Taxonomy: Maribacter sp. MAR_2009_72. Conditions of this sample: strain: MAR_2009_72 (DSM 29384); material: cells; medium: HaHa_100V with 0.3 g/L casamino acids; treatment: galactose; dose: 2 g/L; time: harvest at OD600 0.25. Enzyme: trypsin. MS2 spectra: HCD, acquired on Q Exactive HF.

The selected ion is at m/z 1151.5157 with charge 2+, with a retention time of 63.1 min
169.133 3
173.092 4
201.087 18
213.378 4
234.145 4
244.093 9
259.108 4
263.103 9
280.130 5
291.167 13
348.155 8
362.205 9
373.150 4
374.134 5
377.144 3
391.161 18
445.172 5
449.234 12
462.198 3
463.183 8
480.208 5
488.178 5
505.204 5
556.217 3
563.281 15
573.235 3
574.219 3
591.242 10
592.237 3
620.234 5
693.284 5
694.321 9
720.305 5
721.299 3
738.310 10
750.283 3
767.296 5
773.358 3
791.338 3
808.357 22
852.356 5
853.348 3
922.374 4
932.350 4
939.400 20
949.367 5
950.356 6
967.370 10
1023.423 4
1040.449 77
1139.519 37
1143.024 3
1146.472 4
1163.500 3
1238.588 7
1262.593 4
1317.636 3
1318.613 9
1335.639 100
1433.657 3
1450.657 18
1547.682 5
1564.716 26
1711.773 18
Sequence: AEFDQFNDPVVTMNMNSAGSK
Conf.: probable, 90%
Also possible: none
Modifications: none
Formula: C97H148N26O35S2
Theoretical neutral mass: 2301.0042 Da
Intensity explained: 87%
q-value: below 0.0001
Assignments: 234.15 y2 +SK, 291.17 y3 +G, 362.21 y4 +A, 449.23 y5 +S, 563.28 y6 +N, 694.32 y7 +M, 808.36 y8 +N, 939.40 y9 +M, 1040.45 y10 +T, 1139.52 y11 +V, 1238.59 y12 +V, 1335.64 y13 +P, 1450.66 y14 +D, 1564.72 y15 +N, 1711.77 y16 +F, 201.09 b2 +AE, 348.16 b3 +F, 463.18 b4 +D, 591.24 b5 +Q, 738.31 b6 +F, 852.36 b7 +N, 967.37 b8 +D, 1163.50 b10 +PV, 791.34 y8-NH3, 922.37 y9-NH3, 1023.42 y10-NH3, 1317.64 y13-H2O, 1318.61 y13-NH3, 1433.66 y14-NH3, 1547.68 y15-NH3, 445.17 b4-H2O, 573.24 b5-H2O, 574.22 b5-NH3, 720.31 b6-H2O, 949.37 b8-H2O, 950.36 b8-NH3, 1146.47 b10-NH3, 173.09 a2, 244.09 int DQ, 263.10 int FD, 377.14 int FND, 391.16 int FDQ, 505.20 int DQFN